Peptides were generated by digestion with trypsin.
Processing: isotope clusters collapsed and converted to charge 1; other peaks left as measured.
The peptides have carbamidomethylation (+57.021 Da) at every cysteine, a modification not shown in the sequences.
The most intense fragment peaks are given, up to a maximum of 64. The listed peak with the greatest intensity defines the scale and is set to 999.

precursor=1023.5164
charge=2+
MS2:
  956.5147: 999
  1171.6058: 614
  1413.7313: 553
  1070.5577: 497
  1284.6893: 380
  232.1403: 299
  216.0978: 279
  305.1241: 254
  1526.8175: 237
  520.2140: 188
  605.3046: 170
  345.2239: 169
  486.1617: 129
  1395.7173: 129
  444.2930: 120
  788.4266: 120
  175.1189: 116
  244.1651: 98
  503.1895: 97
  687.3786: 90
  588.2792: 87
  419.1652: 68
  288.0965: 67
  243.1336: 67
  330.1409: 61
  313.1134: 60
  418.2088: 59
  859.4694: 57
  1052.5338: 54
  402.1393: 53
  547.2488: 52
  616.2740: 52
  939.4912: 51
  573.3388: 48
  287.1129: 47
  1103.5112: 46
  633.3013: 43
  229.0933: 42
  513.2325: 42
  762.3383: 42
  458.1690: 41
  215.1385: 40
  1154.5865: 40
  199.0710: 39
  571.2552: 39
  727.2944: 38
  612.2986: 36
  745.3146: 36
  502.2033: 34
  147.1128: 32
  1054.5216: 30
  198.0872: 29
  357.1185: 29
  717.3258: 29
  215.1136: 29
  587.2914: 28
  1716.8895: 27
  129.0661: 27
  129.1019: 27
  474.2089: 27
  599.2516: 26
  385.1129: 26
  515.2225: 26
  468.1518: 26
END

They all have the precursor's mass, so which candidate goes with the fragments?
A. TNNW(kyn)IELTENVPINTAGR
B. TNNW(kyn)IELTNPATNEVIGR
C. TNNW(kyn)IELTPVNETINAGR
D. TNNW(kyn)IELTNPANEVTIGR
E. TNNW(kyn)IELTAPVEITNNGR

Chosen: B (TNNW(kyn)IELTNPATNEVIGR). Series b and y, matched ions: 13 for A, 20 for B, 13 for C, 17 for D and 13 for E.

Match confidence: 90%
Fragment annotation: y1 at 175.1189, b2-18 at 198.0872, b2-17 at 199.0710, y2-17 at 215.1136, int. LT at 215.1385, b2 at 216.0978, int. NN at 229.0933, y2 at 232.1403, int. IE at 243.1336, int. NW(kyn) at 305.1241, b3-17 at 313.1134, b3 at 330.1409, y3 at 345.2239, int. NW(kyn)I at 418.2088, int. NNW(kyn) at 419.1652, y4 at 444.2930, b4-18 at 502.2033, b4-17 at 503.1895, int. PATNE at 513.2325, b4 at 520.2140, int. NW(kyn)IE at 547.2488, y5 at 573.3388, a5 at 605.3046, int. PATNEV at 612.2986, b5-17 at 616.2740, b5 at 633.3013, y6 at 687.3786, b6-17 at 745.3146, b6 at 762.3383, y7 at 788.4266, y8 at 859.4694, y9-17 at 939.4912, y9 at 956.5147, y10 at 1070.5577, y11-17 at 1154.5865, y11 at 1171.6058, y12 at 1284.6893, y13-18 at 1395.7173, y13 at 1413.7313, y14 at 1526.8175, y15 at 1716.8895